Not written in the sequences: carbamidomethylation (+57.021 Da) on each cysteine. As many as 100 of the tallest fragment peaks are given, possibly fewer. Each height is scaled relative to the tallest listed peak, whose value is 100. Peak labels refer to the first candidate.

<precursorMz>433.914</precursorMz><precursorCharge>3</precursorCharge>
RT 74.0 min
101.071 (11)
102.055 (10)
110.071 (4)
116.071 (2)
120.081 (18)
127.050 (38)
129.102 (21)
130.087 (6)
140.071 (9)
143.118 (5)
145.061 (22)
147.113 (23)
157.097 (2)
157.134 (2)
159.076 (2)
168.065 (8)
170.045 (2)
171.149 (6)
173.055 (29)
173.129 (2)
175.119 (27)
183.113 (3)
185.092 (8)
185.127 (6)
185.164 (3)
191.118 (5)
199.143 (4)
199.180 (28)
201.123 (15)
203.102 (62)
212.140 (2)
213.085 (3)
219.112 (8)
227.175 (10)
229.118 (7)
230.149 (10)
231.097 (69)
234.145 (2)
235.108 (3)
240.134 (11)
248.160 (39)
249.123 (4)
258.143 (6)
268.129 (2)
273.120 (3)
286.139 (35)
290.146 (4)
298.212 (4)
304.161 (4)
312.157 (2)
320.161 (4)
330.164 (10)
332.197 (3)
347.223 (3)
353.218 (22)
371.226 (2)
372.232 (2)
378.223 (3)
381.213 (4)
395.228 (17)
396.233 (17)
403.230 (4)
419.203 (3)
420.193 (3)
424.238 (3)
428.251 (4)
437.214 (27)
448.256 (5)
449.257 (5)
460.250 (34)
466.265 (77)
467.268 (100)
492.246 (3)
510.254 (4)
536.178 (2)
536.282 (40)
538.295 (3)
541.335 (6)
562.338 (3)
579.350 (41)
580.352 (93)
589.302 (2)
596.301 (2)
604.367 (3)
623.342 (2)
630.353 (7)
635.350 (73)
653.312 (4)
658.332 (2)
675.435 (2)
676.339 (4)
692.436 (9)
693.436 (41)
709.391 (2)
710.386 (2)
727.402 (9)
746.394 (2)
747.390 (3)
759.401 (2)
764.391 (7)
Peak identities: 175.12 = y1 +R | 304.16 = y2 +E | 403.23 = y3 +V | 460.25 = y4 +G | 630.35 = y6 +GI | 759.40 = y7 +E | 428.25 = b4 | 541.34 = b5 +L | 727.40 = b7 +EG | 449.26 = b9 2+ +IG | 709.39 = b7-H2O | 102.06 = imm(E)
Proposed peptide: DKALLEGIGVER
Conf.: 0.90
Runners-up: nothing close
Modified residues: none
Formula: C56H98N16O19
Theoretical neutral mass: 1298.7194 Da
Intensity explained: 9%
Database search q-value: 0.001
Probably co-isolated: GDLIAFTK (2+), giving 147.11 = y1 | 173.06 = b2 | 248.16 = y2 | 286.14 = b3 | 395.23 = y3 | 466.27 = y4 | 579.35 = y5 | 692.44 = y6

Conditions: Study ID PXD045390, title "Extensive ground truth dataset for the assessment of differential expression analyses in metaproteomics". For digestion, trypsin was used. The fragmentation method was HCD, and the measurements were made on Orbitrap Exploris 480.